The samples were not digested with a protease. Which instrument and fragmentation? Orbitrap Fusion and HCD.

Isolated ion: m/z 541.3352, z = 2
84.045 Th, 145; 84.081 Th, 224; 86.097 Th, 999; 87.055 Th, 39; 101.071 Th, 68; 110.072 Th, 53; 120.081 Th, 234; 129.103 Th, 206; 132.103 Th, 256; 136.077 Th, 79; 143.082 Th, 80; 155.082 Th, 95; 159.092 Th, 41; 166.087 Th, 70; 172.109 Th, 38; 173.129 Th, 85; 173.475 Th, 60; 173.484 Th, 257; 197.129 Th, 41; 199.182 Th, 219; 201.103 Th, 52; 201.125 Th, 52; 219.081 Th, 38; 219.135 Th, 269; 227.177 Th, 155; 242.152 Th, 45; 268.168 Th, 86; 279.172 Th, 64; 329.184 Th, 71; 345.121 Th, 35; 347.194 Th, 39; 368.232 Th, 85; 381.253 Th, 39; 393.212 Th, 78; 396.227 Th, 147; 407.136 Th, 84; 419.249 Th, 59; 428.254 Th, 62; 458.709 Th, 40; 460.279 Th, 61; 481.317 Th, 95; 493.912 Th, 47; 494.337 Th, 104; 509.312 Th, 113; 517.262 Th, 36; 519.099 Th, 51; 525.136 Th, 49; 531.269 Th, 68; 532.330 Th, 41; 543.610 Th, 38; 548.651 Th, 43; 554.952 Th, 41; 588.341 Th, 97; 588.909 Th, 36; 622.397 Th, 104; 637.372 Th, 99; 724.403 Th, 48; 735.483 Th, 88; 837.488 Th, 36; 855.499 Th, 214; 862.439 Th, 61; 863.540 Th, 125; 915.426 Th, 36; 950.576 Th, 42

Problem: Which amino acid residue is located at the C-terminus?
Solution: L/I, leucine or isoleucine.

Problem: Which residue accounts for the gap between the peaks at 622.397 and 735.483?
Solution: The gap comes to 113.086. The residue that fits is leucine or isoleucine (L/I), residue mass 113.084.

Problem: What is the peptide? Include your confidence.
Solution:
  LLPGLGALQSL (prob. 99%)

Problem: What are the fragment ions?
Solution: 86.097: immonium L/I | 219.135: y2+ | 132.103: y1+ | 199.182: a2+ | 855.499: y9+ | 227.177: b2+ | 396.227: internal PGLGA | 84.045: immonium Q-NH3 | 863.540: b9+ | 509.312: internal PGLGAL | 494.337: b5+ | 622.397: b7+ | 588.341: y6+ | 155.082: internal PG | 735.483: b8+ | 268.168: internal LPG | 329.184: y3-H2O+ | 101.071: immonium Q | 460.279: y4+ | 201.125: y2-H2O+ | 242.152: internal LQ | 950.576: b10+ | 532.330: parent-H2O++ | 381.253: b4+ | 347.194: y3+ | 837.488: y9-H2O+

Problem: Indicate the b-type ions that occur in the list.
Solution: b2, b4, b5, b7, b8, b9 and b10.

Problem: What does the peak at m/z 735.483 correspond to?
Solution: At m/z 735.483 the ion is b8+, which denotes the first 8 residues (LLPGLGAL), charge 1+.

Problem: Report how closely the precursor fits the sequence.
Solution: Against the calculated m/z of 541.3344, the error is +1.4 ppm.

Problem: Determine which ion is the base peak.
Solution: The ion immonium L/I gives the peak at m/z 86.097; it corresponds to the immonium ion of leucine or isoleucine.